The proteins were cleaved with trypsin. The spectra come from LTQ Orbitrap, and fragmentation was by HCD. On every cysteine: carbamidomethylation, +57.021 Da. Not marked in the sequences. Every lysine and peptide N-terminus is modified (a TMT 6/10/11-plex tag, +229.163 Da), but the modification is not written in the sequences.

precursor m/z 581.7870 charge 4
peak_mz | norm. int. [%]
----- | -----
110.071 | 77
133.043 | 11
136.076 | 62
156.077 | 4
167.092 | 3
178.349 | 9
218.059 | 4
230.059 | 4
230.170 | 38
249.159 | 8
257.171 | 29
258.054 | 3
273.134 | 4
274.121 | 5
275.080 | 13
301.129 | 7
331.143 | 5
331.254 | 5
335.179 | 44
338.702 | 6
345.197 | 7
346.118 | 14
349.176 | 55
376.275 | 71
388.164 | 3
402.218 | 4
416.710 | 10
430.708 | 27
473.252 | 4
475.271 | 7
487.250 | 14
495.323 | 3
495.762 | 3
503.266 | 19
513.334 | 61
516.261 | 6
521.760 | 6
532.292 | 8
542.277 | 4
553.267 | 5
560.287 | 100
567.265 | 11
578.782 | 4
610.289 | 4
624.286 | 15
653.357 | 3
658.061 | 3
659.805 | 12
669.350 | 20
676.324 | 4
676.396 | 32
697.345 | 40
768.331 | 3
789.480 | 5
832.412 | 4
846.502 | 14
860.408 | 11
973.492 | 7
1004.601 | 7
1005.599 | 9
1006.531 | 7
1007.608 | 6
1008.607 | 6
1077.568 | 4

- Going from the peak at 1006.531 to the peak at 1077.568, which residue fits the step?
  The two peaks differ by 71.037; this matches alanine (A), residue mass 71.037.

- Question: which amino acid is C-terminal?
  Lysine, i.e. K.

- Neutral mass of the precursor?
  By the relation M = (m/z − 1.00728) × 4, M is 2323.119 Da.

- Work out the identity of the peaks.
  110.071  imm(H)
133.043  imm(C(cam))
136.076  imm(Y)
218.059  int CG
230.170  whole tag
257.171  y2++
273.134  int HY-CO
274.121  int LC
275.080  int CN
301.129  int HY
331.143  int CGL
338.702  y3++
345.197  b1
346.118  int CNA
349.176  b5++
376.275  y1
388.164  int LCN
402.218  b2
430.708  b6++
475.271  a3
487.250  b7++
495.323  y2-H2O
503.266  b3
513.334  y2
532.292  a4
542.277  b4-H2O
560.287  b4
567.265  b8++
624.286  b9++
659.805  b10++
669.350  a5
676.324  y9++
676.396  y3
697.345  b5
768.331  b12++
789.480  y4
832.412  a6
846.502  y5
860.408  b6
973.492  b7
1006.531  y6
1077.568  y7

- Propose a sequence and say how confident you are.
  DGTGHYLCNACGLYHK
Confidence in the match: 0.99
Other possibilities: none found

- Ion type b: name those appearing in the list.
  b1, b2, b3, b4, b5, b6, b7, b8, b9, b10 and b12.

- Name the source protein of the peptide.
  Endothelial transcription factor GATA-2 (GATA2, P23769, Homo sapiens), residues 309 to 324; the same sequence is also encoded elsewhere (other genes: 7).